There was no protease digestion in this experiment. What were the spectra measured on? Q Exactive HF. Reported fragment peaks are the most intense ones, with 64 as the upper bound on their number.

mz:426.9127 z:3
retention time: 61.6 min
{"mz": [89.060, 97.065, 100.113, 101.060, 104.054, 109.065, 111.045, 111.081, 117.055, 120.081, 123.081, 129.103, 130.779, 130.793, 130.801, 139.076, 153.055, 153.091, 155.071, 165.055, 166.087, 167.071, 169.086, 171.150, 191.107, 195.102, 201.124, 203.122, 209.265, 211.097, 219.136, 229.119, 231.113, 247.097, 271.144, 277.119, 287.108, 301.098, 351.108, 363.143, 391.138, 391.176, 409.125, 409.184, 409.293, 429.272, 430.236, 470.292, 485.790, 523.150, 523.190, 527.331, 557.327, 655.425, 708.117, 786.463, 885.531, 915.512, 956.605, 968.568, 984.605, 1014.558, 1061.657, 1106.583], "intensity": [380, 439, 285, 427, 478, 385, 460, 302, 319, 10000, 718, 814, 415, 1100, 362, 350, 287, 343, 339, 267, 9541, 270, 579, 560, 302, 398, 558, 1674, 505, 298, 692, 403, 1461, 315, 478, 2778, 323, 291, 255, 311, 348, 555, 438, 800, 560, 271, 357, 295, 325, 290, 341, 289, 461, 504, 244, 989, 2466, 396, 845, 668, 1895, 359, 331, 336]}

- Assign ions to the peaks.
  {"y1": 166.09, "b4": 527.33, "b5": 655.43, "b6": 786.46, "b7": 885.53, "b8": 984.61, "b9++": 557.33, "y2-H2O": 277.12, "a8": 956.61, "int(VE-CO)": 201.12, "int(VE)": 229.12, "immonium M": 104.05, "immonium F": 120.08}

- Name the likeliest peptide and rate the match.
  RLKEKMVVEF (very high, 99%)

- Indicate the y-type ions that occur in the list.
  y1.

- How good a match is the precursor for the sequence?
  The theoretical value, m/z 426.9128, yields a relative error of -0.2 ppm.

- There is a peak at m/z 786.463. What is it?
  m/z 786.463 is assigned as b6, that is, the first 6 residues (RLKEKM), charge 1+.

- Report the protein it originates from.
  V-type proton ATPase subunit d 1 (ATP6V0D1, P61421), residues 73 to 82.